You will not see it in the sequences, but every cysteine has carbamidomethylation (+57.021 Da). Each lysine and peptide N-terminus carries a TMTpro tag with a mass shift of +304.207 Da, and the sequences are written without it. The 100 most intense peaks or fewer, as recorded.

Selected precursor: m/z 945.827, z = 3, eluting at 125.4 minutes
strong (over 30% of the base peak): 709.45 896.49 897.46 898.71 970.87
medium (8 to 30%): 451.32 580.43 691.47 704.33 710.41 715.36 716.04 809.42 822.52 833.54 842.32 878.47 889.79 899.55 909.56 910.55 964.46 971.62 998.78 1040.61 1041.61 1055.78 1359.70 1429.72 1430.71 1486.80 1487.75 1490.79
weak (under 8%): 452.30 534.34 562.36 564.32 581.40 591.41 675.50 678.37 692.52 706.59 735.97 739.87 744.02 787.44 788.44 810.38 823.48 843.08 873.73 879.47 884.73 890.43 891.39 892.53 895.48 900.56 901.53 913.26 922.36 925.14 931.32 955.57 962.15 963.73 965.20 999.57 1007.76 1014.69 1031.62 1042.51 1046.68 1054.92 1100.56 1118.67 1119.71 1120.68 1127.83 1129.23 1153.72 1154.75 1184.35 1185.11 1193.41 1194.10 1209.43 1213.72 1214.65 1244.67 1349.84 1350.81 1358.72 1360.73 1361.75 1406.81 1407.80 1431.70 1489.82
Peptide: QMNMSPPPGNAGPVIMSIEEK [0.99]
Formula: C110[13C]14H205N27[15N]4O37S3
Calculated mass: 2834.4626 Da
Cleavages seen: 15 of 20
Interpreted peaks: 451.32 -> y1, 452.30 -> y1 isotope, 562.36 -> y2-H2O, 564.32 -> b2, 580.43 -> y2, 581.40 -> y2 isotope, 678.37 -> b3, 691.47 -> y3-H2O, 704.33 -> y10++, 709.45 -> y3, 710.41 -> y3 isotope, 715.36 -> b11++, 809.42 -> b4, 810.38 -> b4 isotope, 822.52 -> y4, 823.48 -> y4 isotope, 842.32 -> b14++, 878.47 -> b5-H2O, 889.79 -> b15-H2O++, 896.49 -> b5, 897.46 -> b5 isotope, 909.56 -> y5, 910.55 -> y5 isotope, 964.46 -> b16++, 970.87 -> y16++, 998.78 -> b17-H2O++, 1040.61 -> y6, 1041.61 -> y6 isotope, 1153.72 -> y7, 1154.75 -> y7 isotope, 1244.67 -> b9, 1349.84 -> y9, 1350.81 -> y9 isotope, 1358.72 -> b10, 1406.81 -> y10, 1407.80 -> y10 isotope, 1429.72 -> b11, 1430.71 -> b11 isotope, 1486.80 -> b12, 1487.75 -> b12 isotope

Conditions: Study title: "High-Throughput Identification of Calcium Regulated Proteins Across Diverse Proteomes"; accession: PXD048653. Sample organism: Homo sapiens. Experimental condition: strain: HEK293T; material: cell lysate, soluble fraction after heating; treatment: thermal gradient 42-62 °C (PISA); fraction: 3. Cleavage enzyme: trypsin. Precursors were fragmented using CID; instrument: Orbitrap Eclipse. Fragment tolerance: 0.5 m/z.